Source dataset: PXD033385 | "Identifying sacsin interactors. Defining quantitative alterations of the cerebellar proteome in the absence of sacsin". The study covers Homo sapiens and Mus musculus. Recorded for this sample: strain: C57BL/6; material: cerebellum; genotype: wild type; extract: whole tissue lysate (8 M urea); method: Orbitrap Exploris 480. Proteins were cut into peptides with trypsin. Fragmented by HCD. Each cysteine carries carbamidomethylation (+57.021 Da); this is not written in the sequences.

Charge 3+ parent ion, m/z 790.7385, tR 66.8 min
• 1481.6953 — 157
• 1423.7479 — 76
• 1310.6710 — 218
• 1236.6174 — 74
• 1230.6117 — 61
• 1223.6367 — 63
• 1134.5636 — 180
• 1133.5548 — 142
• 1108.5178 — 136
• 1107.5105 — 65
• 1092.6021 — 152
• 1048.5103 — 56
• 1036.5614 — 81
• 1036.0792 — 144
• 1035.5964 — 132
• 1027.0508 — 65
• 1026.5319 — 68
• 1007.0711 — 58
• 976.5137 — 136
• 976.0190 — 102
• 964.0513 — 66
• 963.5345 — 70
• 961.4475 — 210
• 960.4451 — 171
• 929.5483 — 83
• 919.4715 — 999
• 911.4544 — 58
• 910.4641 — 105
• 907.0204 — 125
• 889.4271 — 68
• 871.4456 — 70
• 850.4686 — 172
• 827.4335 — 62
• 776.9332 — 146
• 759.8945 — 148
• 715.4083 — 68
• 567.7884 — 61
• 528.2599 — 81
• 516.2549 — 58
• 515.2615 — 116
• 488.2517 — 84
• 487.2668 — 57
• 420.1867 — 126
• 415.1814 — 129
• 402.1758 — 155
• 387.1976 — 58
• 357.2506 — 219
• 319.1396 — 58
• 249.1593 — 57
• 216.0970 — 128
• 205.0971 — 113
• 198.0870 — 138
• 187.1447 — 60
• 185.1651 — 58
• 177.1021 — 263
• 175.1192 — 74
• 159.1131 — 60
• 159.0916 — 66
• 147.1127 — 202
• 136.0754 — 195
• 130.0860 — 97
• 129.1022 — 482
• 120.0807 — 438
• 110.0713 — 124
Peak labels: [(147.1127, "y1"), (357.2506, "y3"), (715.4083, "y6"), (929.5483, "y8"), (1092.6021, "y9"), (1223.6367, "y10"), (1310.6710, "y11"), (1423.7479, "y12"), (827.4335, "y14 2+"), (919.4715, "y16 2+"), (976.0190, "y17 2+"), (1026.5319, "y18 2+"), (205.0971, "b2"), (319.1396, "b3"), (420.1867, "b4"), (129.1022, "y1-H2O"), (130.0860, "y1-NH3"), (910.4641, "y16-H2O 2+"), (402.1758, "b4-H2O"), (515.2615, "b5-H2O"), (516.2549, "b5-NH3"), (177.1021, "a2"), (198.0870, "int. NT-H2O"), (216.0970, "int. NT"), (415.1814, "int. PSTE"), (120.0807, "imm(F)"), (136.0754, "imm(Y)"), (976.5137, "y17 2+ isotope")]
Proposed sequence: GFNTLPSTEISMYTLSRDPLK 99%
Molecular formula: C105H168N26O34S | Calculated mass: 2369.1937 Da | Explained intensity: 59% | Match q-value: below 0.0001